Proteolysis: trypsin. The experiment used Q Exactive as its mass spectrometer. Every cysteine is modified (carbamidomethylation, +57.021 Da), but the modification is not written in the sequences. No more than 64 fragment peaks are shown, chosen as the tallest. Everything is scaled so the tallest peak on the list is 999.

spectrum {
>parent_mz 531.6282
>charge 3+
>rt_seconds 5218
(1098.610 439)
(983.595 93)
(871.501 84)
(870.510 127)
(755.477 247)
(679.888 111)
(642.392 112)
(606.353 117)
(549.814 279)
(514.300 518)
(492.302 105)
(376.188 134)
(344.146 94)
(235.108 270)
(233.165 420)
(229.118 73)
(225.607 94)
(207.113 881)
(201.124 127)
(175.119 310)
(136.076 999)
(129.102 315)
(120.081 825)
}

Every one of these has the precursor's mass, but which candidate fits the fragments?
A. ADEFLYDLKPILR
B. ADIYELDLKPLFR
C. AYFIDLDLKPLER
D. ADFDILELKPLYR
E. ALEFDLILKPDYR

Choice C (AYFIDLDLKPLER). b and y ions matched: 1 for A, 1 for B, 12 for C, 1 for D and 1 for E.

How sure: confident, 99%
Fragment assignments:
immonium F	120.08
immonium Y	136.08
y1	175.12
internal ID-CO	201.12
a2	207.11
internal ID	229.12
b2	235.11
internal DLD	344.15
internal FID	376.19
y8(2+)	492.30
y4	514.30
y9(2+)	549.81
y10(2+)	606.35
y5	642.39
y11(2+)	679.89
y6	755.48
y7	870.51
y8	983.60
y9	1098.61